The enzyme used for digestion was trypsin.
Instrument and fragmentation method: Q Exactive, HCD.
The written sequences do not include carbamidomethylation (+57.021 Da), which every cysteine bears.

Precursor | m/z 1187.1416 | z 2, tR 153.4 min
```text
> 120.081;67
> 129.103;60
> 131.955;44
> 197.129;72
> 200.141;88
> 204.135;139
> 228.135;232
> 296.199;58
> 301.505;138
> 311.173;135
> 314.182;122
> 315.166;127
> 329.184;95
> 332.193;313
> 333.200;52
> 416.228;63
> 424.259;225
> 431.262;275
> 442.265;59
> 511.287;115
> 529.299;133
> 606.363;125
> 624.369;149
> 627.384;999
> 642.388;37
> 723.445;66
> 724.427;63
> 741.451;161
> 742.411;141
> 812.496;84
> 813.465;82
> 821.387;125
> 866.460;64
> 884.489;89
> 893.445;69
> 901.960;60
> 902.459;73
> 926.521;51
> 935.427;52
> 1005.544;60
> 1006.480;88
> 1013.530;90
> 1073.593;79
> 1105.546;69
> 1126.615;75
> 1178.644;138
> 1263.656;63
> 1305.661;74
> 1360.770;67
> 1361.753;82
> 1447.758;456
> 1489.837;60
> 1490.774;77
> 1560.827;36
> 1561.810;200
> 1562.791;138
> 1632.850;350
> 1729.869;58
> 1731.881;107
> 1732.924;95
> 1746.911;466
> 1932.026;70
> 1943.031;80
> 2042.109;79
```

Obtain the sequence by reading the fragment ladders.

The precursor ion (m/z 1187.1416, charge 2+) has a neutral mass of 2372.269 Da.

The y ions, taken from the C-terminus, build up from water plus a proton (19.018):
y2 204.135: +185.117 = possibly G + K
y3 332.193: +128.058 = Q
y4 431.262: +99.069 = V
y6 627.384: +196.122 = possibly P + V
y7 742.411: +115.027 = D
y9 884.489: +142.078 = a mass that would fit A + A
y10 1013.530: +129.041 = E
y11 1126.615: +113.085 = L/I
y12 1263.656: +137.041 = H
y14 1447.758: +184.102 = possibly A + L/I, or P + S
y15 1561.810: +114.052 = N
y16 1632.850: +71.040 = A
y(n) 1932.026: +299.176 = possibly L/I + W
Between the last y ion and the whole peptide (MH+): 441.25 = an unread stretch

b ladder from the N-terminus, baseline proton = 1.007:
b2 228.135: +227.128 = possibly A + R, or L/I + N, or Q + V
b3 329.184: +101.049 = T
b4 442.265: +113.081 = L/I
b5 529.299: +87.034 = S
b6 642.388: +113.089 = L/I
b7 741.451: +99.063 = V
b8 812.496: +71.045 = A
b9 926.521: +114.025 = N
b(n) 1560.827: +634.306 = an unread stretch
b(n) 1943.031: +382.204 = an unread stretch
b(n) 2042.109: +99.078 = V
Step from the last b ion to MH+ less water: 313.16 = an unread stretch

Given the precursor mass, the b ion at 1560.827 and the y ion at 884.489 break bonds that are 71.03 apart: A
Given the precursor mass, the b ion at 1560.827 and the y ion at 742.411 break bonds that are 71.05 apart: A

These steps get as far as [gap 227.128]TLSLVAN[gap 184.102]HLEAAD[gap 196.122]VQ[gap 185.117], leaving the gaps open. Read L as L or I.

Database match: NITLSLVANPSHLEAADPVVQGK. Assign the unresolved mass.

- NI: calculated 227.127, observed 227.128
- PS: calculated 184.085, observed 184.102
- PV: calculated 196.121, observed 196.122
- GK: calculated 185.116, observed 185.117
Calculated mass 2372.270 Da; observed 2372.269 Da.

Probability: 0.99
Assignments: 129.103 = y(1)-H2O, 197.129 = PV internal, 200.141 = a(2), 204.135 = y(2), 228.135 = b(2), 296.199 = PVV internal, 311.173 = b(3)-H2O, 314.182 = y(3)-H2O, 315.166 = y(3)-NH3, 329.184 = b(3), 332.193 = y(3), 424.259 = b(4)-H2O, 431.262 = y(4), 442.265 = b(4), 511.287 = b(5)-H2O, 529.299 = b(5), 624.369 = b(6)-H2O, 627.384 = y(6), 642.388 = b(6), 723.445 = b(7)-H2O, 724.427 = b(7)-NH3, 741.451 = b(7), 742.411 = y(7), 812.496 = b(8), 866.460 = y(17)++, 884.489 = y(9), 926.521 = b(9), 1013.530 = y(10), 1073.593 = y(21)++, 1126.615 = y(11), 1178.644 = precursor-NH3++, 1263.656 = y(12), 1360.770 = b(13), 1447.758 = y(14), 1560.827 = b(15), 1561.810 = y(15), 1632.850 = y(16), 1729.869 = b(17)-NH3, 1731.881 = y(17), 1746.911 = b(17), 1932.026 = y(19), 1943.031 = b(19), 2042.109 = b(20)